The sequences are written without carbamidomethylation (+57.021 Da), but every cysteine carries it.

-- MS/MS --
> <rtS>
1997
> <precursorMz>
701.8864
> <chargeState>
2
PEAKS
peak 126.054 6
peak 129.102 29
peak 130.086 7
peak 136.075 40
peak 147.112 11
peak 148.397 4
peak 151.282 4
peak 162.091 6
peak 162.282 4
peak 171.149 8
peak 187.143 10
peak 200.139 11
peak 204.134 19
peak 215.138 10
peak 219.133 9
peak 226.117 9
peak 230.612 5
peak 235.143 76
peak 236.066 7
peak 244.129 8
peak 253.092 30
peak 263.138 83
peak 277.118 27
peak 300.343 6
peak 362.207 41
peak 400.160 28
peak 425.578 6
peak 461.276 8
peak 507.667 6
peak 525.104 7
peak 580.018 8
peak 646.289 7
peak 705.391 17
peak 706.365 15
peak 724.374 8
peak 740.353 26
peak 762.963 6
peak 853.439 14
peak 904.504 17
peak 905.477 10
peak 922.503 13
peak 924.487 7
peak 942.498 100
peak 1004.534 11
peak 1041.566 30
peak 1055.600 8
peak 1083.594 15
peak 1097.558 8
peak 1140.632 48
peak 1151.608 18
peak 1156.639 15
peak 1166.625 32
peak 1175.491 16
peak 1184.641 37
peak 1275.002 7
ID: YVVVPRPNSATIS
Confidence: 0.85
Mods: none
Elemental formula: C63H103N17O19
Theoretical neutral mass: 1401.7616 Da
Matched intensity: 56%
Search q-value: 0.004
Protein's organism: Flavobacterium johnsoniae
Cleavage: one end was not made by the enzyme
Residues whose order the peaks leave open: Y1-V2, P5-A10, I12-S13
Peaks accounted for:
942.498  y9+
263.138  b2+
235.143  a2+
1140.632  y11+
362.207  b3+
136.075  Imm-Y
1184.641  b11+
1166.625  b11-H2O+
1041.566  y10+
1156.639  a11+
1083.594  b10+
187.143  internal TI-CO
215.138  internal TI
219.133  y2+
1055.600  a10+
461.276  b4+
924.487  y9-H2O+

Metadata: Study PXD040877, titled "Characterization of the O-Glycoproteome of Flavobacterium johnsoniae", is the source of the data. organism=Flavobacterium johnsoniae UW101. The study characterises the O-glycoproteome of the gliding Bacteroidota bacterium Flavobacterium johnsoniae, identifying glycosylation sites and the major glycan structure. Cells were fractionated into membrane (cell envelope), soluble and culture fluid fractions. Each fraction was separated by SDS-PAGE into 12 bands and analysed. Proteins were digested with trypsin. Instrument used: Orbitrap Fusion Lumos.